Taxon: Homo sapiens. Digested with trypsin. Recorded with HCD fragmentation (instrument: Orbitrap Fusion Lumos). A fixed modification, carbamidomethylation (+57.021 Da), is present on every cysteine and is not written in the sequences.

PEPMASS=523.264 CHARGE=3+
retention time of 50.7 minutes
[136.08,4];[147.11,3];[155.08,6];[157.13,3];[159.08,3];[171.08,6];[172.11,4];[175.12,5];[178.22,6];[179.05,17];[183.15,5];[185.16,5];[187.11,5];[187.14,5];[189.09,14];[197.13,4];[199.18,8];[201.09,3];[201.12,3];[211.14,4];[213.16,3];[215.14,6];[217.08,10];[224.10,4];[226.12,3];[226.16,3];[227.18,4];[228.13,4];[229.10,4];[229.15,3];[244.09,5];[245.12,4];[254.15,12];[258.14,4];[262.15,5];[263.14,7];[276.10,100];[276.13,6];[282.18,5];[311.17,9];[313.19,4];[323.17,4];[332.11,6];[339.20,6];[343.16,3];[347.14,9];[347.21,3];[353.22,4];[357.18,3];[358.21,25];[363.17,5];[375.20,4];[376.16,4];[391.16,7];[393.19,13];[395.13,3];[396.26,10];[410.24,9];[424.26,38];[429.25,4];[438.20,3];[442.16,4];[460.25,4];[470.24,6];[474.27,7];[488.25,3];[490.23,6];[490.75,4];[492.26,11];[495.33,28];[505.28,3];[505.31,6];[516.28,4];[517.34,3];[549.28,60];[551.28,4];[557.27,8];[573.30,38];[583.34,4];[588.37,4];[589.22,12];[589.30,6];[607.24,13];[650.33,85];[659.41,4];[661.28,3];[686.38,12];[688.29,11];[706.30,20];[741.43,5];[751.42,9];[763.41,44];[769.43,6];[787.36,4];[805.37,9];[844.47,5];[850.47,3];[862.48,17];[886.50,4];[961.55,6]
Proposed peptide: SEDAGFVVITGVMSR - secure
Molecular formula: C67H110N18O23S | Intensity explained: 40% | Cleavages seen: 11 of 14 | From protein: Fibroblast growth factor 23 (FGF23, Q9GZV9) | Organism: Homo sapiens | Observed mass: 1566.770 Da | Stretches of unproven order: S1-E2, A4-F6
Peak annotations: 175.12 (y1), 262.15 (y2), 393.19 (y3), 492.26 (y4), 549.28 (y5), 650.33 (y6), 763.41 (y7), 862.48 (y8), 961.55 (y9), 217.08 (b2), 332.11 (b3), 607.24 (b6), 706.30 (b7), 805.37 (b8), 245.12 (y2-NH3), 376.16 (y3-NH3), 844.47 (y8-H2O), 442.16 (b5-H2O), 589.22 (b6-H2O), 688.29 (b7-H2O), 787.36 (b8-H2O), 189.09 (a2), 244.09 (internal DAG), 258.14 (internal TGV), 276.13 (internal AGF), 375.20 (internal AGFV), 391.16 (internal DAGF)